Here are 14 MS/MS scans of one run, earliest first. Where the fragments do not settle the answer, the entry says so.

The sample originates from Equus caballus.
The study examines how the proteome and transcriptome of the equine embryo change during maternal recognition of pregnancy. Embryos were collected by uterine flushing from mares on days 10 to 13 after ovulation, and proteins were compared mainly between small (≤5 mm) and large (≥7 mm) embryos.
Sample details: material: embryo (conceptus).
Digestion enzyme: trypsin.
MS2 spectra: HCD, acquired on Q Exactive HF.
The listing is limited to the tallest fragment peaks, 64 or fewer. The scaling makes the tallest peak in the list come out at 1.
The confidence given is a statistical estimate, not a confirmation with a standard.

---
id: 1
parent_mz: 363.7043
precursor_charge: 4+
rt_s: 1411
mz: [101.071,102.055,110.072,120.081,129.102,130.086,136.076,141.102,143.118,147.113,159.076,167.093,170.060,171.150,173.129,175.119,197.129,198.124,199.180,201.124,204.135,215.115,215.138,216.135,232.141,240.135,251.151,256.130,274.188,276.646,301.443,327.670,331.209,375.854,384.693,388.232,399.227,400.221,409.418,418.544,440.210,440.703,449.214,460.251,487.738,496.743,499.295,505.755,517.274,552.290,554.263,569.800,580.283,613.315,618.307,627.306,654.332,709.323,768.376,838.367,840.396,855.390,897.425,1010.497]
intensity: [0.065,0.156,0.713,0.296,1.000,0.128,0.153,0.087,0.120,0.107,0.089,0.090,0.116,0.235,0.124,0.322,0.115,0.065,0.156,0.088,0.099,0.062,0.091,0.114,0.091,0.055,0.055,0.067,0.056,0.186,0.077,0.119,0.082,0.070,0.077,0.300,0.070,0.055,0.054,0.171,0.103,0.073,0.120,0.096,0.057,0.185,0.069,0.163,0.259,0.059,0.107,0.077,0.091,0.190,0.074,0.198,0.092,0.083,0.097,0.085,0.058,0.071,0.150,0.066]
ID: IISKIENHE[+57.0215]GVR
Confidence in the match: 45%
Alternative assignments: IISKIENH[+57.0215]EGVR [20%]; none of these [35%]
Same sequence; the site is what is uncertain.
Peak annotations (best match): 102.055 (Imm-E) | 110.072 (Imm-H) | 175.119 (y(1)) | 199.180 (a(2)) | 274.188 (y(2)) | 327.670 (y(5)(2+)) | 331.209 (y(3)) | 384.693 (y(6)(2+)) | 440.210 (y(7)-18(2+)) | 440.703 (y(7)-17(2+)) | 449.214 (y(7)(2+)) | 505.755 (y(8)(2+)) | 517.274 (y(4)) | 569.800 (y(9)(2+)) | 613.315 (y(10)(2+)) | 654.332 (y(5)) | 768.376 (y(6)) | 897.425 (y(7)) | 1010.497 (y(8))

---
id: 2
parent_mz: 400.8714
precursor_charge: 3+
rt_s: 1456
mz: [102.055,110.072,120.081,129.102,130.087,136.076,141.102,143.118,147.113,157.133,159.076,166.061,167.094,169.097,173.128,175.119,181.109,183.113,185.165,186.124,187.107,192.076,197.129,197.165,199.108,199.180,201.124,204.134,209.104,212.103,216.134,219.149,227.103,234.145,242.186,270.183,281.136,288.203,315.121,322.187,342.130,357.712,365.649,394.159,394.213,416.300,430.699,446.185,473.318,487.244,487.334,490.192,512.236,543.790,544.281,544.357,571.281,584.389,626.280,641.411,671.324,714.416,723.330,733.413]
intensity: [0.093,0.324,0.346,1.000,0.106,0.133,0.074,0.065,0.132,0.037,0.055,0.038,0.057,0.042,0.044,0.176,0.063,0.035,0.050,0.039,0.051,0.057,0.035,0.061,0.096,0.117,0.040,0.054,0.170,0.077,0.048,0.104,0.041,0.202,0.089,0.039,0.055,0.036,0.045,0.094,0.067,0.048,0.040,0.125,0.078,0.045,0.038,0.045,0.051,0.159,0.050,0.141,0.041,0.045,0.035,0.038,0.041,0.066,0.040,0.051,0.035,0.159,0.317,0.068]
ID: [+57.0215]-VIAHPNYDSK
Confidence in the match: 70%
Alternative assignments: none of these [30%]
Peak annotations: 110.072 (Imm-H) | 129.102 (a(1)) | 130.087 (y(1)-17) | 136.076 (Imm-Y) | 147.113 (y(1)) | 181.109 (int(AH-28)) | 209.104 (int(AH)) | 212.103 (int(PN)) | 216.134 (y(2)-18) | 234.145 (y(2)) | 242.186 (a(2)) | 270.183 (b(2)) | 322.187 (int(IAH)) | 430.699 (y(7)(2+)) | 490.192 (int(PNYD)) | 512.236 (y(4)) | 626.280 (y(5)) | 723.330 (y(6))

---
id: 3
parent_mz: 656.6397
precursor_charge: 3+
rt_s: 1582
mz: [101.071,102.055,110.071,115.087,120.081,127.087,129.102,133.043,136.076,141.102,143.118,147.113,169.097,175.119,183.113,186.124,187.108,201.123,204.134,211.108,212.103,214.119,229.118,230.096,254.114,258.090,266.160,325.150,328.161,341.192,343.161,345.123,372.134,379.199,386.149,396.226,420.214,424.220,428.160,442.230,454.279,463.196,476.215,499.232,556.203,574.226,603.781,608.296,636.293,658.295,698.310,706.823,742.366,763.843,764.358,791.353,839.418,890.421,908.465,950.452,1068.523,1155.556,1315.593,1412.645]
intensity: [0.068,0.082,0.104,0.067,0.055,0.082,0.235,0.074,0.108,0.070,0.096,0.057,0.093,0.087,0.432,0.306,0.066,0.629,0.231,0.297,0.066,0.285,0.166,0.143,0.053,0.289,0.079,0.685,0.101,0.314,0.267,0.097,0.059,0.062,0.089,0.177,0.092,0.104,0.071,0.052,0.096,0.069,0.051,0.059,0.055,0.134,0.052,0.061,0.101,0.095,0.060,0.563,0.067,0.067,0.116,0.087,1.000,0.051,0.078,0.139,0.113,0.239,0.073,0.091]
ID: EVNVNPC[+57.0215]STQPC[+57.0215]QLH[+57.0215]K
Confidence in the match: 55%
Alternative assignments: EVNVNPC[+57.0215]STQPC[+57.0215]QLHK[+57.0215] [20%]; none of these [25%]
Same sequence; the site is what is uncertain.
Peak annotations (best match): 101.071 (Imm-Q) | 102.055 (a(1)) | 110.071 (Imm-H) | 129.102 (y(1)-18) | 133.043 (Imm-C(cam)) | 147.113 (y(1)) | 186.124 (int(VN-28)) | 201.123 (a(2)) | 211.108 (b(2)-18) | 212.103 (int(NP)) | 214.119 (int(VN)) | 229.118 (b(2)) | 230.096 (int(PC[+57.0215]-28)) | 258.090 (int(PC[+57.0215])) | 325.150 (b(3)-18) | 328.161 (int(NVN)) | 341.192 (y(2)) | 343.161 (b(3)) | 345.123 (int(PC[+57.0215]S)) | 372.134 (int(NPC[+57.0215])) | 386.149 (int(QPC[+57.0215])) | 420.214 (y(6)(2+)) | 424.220 (b(4)-18) | 442.230 (b(4)) | 454.279 (y(3)) | 499.232 (int(PC[+57.0215]QL)) | 574.226 (int(PC[+57.0215]STQ)) | 636.293 (b(6)-17) | 658.295 (y(10)(2+)) | 698.310 (y(11)-17(2+)) | 706.823 (y(11)(2+)) | 742.366 (y(5)) | 763.843 (y(12)(2+)) | 839.418 (y(6)) | 950.452 (y(7)-17) | 1068.523 (y(8)) | 1155.556 (y(9)) | 1315.593 (y(10)) | 1412.645 (y(11))

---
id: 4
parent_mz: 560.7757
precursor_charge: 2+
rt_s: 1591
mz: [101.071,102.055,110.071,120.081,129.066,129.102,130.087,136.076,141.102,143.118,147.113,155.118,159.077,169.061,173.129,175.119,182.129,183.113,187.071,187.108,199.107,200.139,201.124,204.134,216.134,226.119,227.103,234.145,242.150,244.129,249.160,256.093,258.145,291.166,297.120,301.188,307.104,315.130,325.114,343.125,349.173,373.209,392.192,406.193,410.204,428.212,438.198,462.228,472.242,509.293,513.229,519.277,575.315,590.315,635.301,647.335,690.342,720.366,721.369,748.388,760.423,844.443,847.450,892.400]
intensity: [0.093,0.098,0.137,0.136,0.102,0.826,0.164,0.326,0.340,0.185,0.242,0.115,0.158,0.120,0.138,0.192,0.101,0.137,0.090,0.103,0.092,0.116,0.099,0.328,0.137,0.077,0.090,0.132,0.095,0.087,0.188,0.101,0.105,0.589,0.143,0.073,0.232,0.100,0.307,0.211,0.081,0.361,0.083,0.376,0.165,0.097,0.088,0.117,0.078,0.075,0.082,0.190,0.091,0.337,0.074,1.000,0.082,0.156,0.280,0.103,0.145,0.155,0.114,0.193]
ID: EGSSIGAID[+57.0215]SK
Confidence in the match: 75%
Alternative assignments: none of these [25%]
Peak annotations: 102.055 (a(1)) | 129.102 (y(1)-18) | 130.087 (y(1)-17) | 147.113 (y(1)) | 159.077 (a(2)) | 169.061 (b(2)-18) | 187.071 (b(2)) | 216.134 (y(2)-18) | 234.145 (y(2)) | 242.150 (int(IGA)) | 256.093 (b(3)-18) | 258.145 (int(SIG)) | 343.125 (b(4)-18) | 406.193 (y(3)) | 513.229 (b(6)-18) | 519.277 (y(4)) | 590.315 (y(5)) | 647.335 (y(6)) | 760.423 (y(7)) | 847.450 (y(8))

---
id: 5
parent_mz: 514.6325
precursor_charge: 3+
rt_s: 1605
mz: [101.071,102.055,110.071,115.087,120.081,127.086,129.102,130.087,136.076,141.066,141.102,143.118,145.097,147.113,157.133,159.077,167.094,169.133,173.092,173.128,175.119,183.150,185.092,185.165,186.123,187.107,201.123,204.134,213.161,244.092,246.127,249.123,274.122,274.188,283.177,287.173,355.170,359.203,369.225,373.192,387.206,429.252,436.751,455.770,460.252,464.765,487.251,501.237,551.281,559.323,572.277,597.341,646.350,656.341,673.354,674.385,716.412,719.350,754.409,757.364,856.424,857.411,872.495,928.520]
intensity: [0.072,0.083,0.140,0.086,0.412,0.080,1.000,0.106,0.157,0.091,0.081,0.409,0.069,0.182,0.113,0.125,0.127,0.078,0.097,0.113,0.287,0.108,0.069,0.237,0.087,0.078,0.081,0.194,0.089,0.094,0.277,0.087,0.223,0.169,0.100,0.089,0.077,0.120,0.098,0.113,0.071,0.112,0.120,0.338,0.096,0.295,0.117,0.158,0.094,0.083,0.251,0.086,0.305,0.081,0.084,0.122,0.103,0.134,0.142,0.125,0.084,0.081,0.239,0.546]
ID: KVIC[+57.0215]IPK[+57.0215]SVTPSR
Confidence in the match: 75%
Alternative assignments: none of these [25%]
Peak annotations: 175.119 (y(1)) | 359.203 (y(3)) | 460.252 (y(4)) | 464.765 (y(8)(2+)) | 559.323 (y(5)) | 597.341 (b(5)-17) | 646.350 (y(6)) | 928.520 (y(8))

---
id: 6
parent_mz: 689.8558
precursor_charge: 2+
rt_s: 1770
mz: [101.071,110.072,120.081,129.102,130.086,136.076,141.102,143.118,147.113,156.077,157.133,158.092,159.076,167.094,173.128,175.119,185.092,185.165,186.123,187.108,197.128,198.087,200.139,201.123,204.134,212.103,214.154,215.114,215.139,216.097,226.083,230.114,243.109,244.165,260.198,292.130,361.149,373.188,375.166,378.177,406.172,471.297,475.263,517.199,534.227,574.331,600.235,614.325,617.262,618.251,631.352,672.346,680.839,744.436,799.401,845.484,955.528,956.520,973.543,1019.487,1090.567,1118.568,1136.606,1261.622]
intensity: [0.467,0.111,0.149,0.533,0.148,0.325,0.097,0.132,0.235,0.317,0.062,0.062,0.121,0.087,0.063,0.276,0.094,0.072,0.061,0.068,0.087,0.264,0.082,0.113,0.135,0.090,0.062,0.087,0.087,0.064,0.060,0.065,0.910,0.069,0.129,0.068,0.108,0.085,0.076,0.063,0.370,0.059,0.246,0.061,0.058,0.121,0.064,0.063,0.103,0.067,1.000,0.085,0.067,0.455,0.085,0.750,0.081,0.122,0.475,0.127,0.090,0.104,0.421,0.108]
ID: [+57.0215]-ANYQTIGVSAAAR
Confidence in the match: 65%
Alternative assignments: none of these [35%]
Peak annotations: 101.071 (a(1)) | 136.076 (Imm-Y) | 158.092 (y(1)-17) | 159.076 (int(SA)) | 175.119 (y(1)) | 187.108 (int(VS)) | 197.128 (int(TI-18)) | 212.103 (int(QT-18)) | 215.114 (a(2)) | 215.139 (int(TI)) | 226.083 (b(2)-17) | 230.114 (int(QT)) | 243.109 (b(2)) | 292.130 (int(YQ)) | 378.177 (a(3)) | 406.172 (b(3)) | 475.263 (y(5)) | 517.199 (b(4)-17) | 534.227 (b(4)) | 574.331 (y(6)) | 614.325 (y(7)-17) | 617.262 (b(5)-18) | 618.251 (b(5)-17) | 631.352 (y(7)) | 744.436 (y(8)) | 845.484 (y(9)) | 955.528 (y(10)-18) | 956.520 (y(10)-17) | 973.543 (y(10)) | 1136.606 (y(11))

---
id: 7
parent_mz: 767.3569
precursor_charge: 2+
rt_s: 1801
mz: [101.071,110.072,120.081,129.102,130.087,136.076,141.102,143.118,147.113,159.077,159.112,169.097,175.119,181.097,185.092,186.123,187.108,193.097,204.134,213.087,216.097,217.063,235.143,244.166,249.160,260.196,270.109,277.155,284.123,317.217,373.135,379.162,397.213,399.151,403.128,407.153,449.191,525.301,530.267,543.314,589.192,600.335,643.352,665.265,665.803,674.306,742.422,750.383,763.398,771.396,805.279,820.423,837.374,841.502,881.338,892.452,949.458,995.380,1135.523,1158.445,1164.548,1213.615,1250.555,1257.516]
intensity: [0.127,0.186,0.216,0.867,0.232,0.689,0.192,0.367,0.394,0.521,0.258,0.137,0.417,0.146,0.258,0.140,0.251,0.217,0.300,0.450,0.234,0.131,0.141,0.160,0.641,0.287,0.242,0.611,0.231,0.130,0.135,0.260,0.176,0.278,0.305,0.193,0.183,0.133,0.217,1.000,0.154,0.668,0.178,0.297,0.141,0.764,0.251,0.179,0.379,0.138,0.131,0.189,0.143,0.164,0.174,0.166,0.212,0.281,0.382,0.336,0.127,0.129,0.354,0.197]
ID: VSPDGEE[+57.0215]GYPGELK
Confidence in the match: 45%
Alternative assignments: VSPDGE[+57.0215]EGYPGELK [15%]; VSPDGEEGYPGE[+57.0215]LK [10%]; none of these [30%]
Same sequence; the site is what is uncertain.
Peak annotations (best match): 129.102 (y(1)-18) | 130.087 (y(1)-17) | 136.076 (Imm-Y) | 147.113 (y(1)) | 159.112 (a(2)) | 169.097 (b(2)-18) | 187.108 (b(2)) | 260.196 (y(2)) | 270.109 (int(PDG)) | 284.123 (int(PGE)) | 373.135 (int(GEE[+57.0215])) | 399.151 (int(PDGE)) | 407.153 (int(E[+57.0215]GY)) | 525.301 (y(5)-18) | 543.314 (y(5)) | 674.306 (y(12)(2+)) | 763.398 (y(7)) | 949.458 (y(8)) | 1135.523 (y(10)) | 1250.555 (y(11))

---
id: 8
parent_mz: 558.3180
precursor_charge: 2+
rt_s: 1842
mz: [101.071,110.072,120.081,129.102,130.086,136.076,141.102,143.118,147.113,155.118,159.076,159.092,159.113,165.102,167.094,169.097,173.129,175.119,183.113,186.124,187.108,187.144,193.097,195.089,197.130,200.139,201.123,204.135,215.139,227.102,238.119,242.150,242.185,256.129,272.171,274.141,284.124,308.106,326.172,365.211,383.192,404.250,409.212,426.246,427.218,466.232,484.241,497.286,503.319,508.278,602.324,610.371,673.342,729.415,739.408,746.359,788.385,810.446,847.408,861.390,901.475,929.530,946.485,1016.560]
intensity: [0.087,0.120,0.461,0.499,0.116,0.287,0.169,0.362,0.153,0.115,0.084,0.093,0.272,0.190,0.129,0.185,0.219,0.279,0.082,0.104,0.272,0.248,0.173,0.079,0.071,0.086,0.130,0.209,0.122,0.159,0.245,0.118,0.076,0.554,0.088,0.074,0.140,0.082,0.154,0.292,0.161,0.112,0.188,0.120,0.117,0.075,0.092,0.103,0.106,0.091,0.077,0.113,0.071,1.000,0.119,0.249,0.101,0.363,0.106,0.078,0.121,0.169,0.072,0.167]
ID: not identified

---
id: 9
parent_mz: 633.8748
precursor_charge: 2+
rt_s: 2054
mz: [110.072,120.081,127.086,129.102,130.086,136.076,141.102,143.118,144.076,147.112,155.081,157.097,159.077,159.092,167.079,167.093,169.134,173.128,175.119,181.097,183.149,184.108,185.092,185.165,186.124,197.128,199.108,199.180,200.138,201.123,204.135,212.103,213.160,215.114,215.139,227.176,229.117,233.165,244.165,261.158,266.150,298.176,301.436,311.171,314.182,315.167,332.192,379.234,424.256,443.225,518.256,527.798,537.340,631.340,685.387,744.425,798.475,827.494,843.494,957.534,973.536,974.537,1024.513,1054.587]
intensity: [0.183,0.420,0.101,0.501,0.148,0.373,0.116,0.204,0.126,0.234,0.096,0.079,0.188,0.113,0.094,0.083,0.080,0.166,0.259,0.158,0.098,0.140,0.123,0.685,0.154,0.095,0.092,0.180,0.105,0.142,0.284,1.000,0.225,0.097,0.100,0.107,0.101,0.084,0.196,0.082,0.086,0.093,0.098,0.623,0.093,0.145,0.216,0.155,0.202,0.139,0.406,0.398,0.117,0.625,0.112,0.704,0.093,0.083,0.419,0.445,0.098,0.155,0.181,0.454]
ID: IVPNVLLE[+57.0215]QGK
Confidence in the match: 90%
Bonds covered: 9 of 10; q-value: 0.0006
Peak annotations: 129.102 (y(1)-18) | 130.086 (y(1)-17) | 147.112 (y(1)) | 169.134 (int(VP-28)) | 184.108 (int(PN-28)) | 185.165 (a(2)) | 186.124 (y(2)-18) | 197.128 (int(VP)) | 199.180 (int(LL-28)) | 204.135 (y(2)) | 212.103 (int(PN)) | 213.160 (b(2)) | 227.176 (int(LL)) | 311.171 (int(VPN)) | 314.182 (y(3)-18) | 315.167 (y(3)-17) | 332.192 (y(3)) | 424.256 (b(4)) | 518.256 (y(4)) | 527.798 (y(9)(2+)) | 537.340 (int(PNVLL)) | 631.340 (y(5)) | 744.425 (y(6)) | 843.494 (y(7)) | 957.534 (y(8)) | 1054.587 (y(9))

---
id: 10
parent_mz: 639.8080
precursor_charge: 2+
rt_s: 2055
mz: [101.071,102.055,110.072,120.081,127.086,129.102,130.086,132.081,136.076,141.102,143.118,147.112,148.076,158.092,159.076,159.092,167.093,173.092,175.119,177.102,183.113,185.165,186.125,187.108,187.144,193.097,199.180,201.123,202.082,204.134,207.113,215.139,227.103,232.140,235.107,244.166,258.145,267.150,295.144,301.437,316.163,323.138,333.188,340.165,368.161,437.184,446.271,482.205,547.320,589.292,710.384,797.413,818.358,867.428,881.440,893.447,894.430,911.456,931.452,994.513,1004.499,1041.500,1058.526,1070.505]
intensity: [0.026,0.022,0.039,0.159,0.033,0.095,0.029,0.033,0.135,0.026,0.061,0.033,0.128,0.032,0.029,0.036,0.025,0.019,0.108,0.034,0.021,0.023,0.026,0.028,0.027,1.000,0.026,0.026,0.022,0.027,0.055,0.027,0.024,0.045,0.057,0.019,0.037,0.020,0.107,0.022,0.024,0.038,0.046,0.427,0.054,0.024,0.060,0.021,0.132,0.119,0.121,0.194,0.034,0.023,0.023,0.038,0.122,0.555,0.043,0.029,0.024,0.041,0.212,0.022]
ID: [+57.0215]-YFNSYTLTGR
Confidence in the match: 80%
Alternative assignments: none of these [20%]
Peak annotations: 120.081 (Imm-F) | 136.076 (Imm-Y) | 158.092 (y(1)-17) | 159.076 (int(TG)) | 175.119 (y(1)) | 187.144 (int(TL-28)) | 193.097 (a(1)) | 202.082 (int(NS)) | 215.139 (int(TL)) | 232.140 (y(2)) | 316.163 (y(3)-17) | 333.188 (y(3)) | 340.165 (a(2)) | 368.161 (b(2)) | 446.271 (y(4)) | 482.205 (b(3)) | 547.320 (y(5)) | 710.384 (y(6)) | 797.413 (y(7)) | 893.447 (y(8)-18) | 894.430 (y(8)-17) | 911.456 (y(8)) | 1041.500 (y(9)-17) | 1058.526 (y(9))

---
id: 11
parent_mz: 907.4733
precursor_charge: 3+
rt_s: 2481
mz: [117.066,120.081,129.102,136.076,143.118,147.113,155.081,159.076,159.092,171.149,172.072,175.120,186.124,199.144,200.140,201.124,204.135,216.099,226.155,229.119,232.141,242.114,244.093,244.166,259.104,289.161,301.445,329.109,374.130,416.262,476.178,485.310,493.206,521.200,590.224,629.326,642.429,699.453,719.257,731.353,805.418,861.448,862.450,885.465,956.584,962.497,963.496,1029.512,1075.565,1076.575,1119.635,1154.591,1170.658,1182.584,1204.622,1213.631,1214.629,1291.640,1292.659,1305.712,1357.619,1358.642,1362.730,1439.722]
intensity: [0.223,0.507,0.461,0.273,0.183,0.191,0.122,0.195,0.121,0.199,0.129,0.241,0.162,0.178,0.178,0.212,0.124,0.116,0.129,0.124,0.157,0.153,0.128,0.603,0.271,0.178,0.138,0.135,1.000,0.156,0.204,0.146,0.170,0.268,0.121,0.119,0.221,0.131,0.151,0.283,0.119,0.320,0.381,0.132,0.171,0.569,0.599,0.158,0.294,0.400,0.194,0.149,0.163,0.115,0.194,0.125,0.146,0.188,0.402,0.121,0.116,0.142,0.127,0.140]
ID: unidentified

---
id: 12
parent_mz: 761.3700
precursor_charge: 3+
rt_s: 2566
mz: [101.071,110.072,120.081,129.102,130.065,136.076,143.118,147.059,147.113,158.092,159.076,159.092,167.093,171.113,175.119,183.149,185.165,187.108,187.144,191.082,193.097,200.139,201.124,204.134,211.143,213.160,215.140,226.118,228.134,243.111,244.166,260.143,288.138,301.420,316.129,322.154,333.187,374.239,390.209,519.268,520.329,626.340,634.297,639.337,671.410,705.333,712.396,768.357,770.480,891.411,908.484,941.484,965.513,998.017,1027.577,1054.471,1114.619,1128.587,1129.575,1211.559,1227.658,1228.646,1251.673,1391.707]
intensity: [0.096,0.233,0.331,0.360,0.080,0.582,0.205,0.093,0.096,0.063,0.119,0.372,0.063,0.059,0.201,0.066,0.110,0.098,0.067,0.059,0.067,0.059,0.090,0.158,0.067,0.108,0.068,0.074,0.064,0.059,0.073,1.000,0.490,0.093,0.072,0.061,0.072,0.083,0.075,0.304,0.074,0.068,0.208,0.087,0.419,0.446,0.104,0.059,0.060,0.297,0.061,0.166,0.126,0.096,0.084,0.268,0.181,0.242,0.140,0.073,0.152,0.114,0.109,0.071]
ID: GIVLHPQYGYVYWADWASR with an M+1 precursor
Confidence in the match: 70%
Alternative assignments: none of these [30%]
Peak annotations: 101.071 (Imm-Q) | 110.072 (Imm-H) | 136.076 (Imm-Y) | 143.118 (a(2)) | 158.092 (y(1)-17) | 159.092 (Imm-W) | 171.113 (b(2)) | 175.119 (y(1)) | 333.187 (y(3)) | 519.268 (y(4)) | 520.329 (b(5)) | 634.297 (y(5)) | 705.333 (y(6)) | 891.411 (y(7)) | 908.484 (b(8)) | 965.513 (b(9)) | 1054.471 (y(8)) | 1128.587 (b(10)) | 1227.658 (b(11))

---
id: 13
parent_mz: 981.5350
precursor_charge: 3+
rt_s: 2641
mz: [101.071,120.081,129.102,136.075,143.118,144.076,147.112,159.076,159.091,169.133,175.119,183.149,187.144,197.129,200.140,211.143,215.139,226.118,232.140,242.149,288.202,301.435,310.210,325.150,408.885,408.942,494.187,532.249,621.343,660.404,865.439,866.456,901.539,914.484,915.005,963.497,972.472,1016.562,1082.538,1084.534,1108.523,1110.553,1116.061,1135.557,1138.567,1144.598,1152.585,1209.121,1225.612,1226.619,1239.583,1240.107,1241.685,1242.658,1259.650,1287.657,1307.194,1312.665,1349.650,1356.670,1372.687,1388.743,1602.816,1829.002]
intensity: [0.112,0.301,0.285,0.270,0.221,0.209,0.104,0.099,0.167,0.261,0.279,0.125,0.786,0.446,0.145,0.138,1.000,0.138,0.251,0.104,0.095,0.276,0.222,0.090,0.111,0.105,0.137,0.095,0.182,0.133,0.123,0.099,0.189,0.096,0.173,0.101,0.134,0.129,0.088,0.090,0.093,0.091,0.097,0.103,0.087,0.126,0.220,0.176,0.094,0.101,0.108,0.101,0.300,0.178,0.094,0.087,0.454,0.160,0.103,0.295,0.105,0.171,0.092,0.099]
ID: TIIPVISQC[+57.0215]TPKVDFPQDQLTTLIGR with an M+2 precursor
Confidence in the match: 90%
Bonds covered: 12 of 25; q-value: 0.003; From protein: Malate dehydrogenase (MDH2, F6TYW4)
Peak annotations: 101.071 (Imm-Q) | 120.081 (Imm-F) | 175.119 (y(1)) | 183.149 (int(IP-28)) | 187.144 (a(2)) | 197.129 (b(2)-18) | 211.143 (int(IP)) | 215.139 (b(2)) | 226.118 (int(PQ)) | 232.140 (y(2)) | 242.149 (int(QL)) | 310.210 (b(3)-18) | 621.343 (y(11)(2+)) | 660.404 (y(6)) | 901.539 (y(8)) | 914.484 (y(16)(2+)) | 1016.562 (y(9)) | 1152.585 (y(20)(2+)) | 1209.121 (y(21)(2+)) | 1241.685 (y(11)) | 1307.194 (y(23)(2+)) | 1388.743 (y(12))

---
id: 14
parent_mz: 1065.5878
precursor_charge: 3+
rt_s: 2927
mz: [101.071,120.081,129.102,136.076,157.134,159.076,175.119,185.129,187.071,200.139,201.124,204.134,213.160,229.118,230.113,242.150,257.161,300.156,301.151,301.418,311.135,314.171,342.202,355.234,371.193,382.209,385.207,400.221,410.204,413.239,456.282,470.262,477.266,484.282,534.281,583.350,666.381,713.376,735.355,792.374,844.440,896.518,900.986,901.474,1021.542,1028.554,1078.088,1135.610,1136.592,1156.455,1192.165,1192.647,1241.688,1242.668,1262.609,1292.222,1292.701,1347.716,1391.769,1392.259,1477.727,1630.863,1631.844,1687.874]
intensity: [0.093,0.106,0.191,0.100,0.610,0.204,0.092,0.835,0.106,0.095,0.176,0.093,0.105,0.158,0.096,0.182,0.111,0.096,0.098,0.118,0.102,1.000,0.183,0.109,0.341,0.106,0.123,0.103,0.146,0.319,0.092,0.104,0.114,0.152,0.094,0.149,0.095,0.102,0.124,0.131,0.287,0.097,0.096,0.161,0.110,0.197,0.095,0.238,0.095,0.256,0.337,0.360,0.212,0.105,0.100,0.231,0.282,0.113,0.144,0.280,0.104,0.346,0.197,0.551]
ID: ALEVAQTVIDILQLPISKEELVEE[+57.0215]TQTK
Confidence in the match: 25%
Alternative assignments: ALEVAQTVIDILQLPISKEELVE[+57.0215]ETQTK [20%]; ALEVAQTVIDILQLPISKE[+57.0215]ELVEETQTK [15%]; ALEVAQTVIDILQLPISKEE[+57.0215]LVEETQTK [15%]; none of these [25%]
Same sequence; the site is what is uncertain.
Peak annotations (best match): 101.071 (Imm-Q) | 129.102 (y(1)-18) | 157.134 (a(2)) | 185.129 (b(2)) | 201.124 (int(TV)) | 213.160 (int(VI)) | 229.118 (int(EV)) | 230.113 (int(QT)) | 242.150 (int(LQ)) | 300.156 (int(EVA)) | 301.151 (int(AQT)) | 314.171 (b(3)) | 342.202 (int(LEV)) | 355.234 (int(ILQ)) | 400.221 (int(VAQT)) | 413.239 (b(4)) | 456.282 (a(5)) | 470.262 (int(DILQ)) | 477.266 (y(4)) | 484.282 (b(5)) | 713.376 (b(7)) | 792.374 (y(6)) | 844.440 (y(14)(2+)) | 900.986 (y(15)(2+)) | 1021.542 (y(17)(2+)) | 1078.088 (y(18)(2+)) | 1135.610 (y(19)(2+)) | 1192.165 (y(20)(2+)) | 1241.688 (y(21)(2+)) | 1262.609 (y(10)) | 1292.222 (y(22)(2+)) | 1347.716 (y(23)-17(2+)) | 1391.769 (y(24)(2+)) | 1477.727 (y(12)) | 1687.874 (y(14))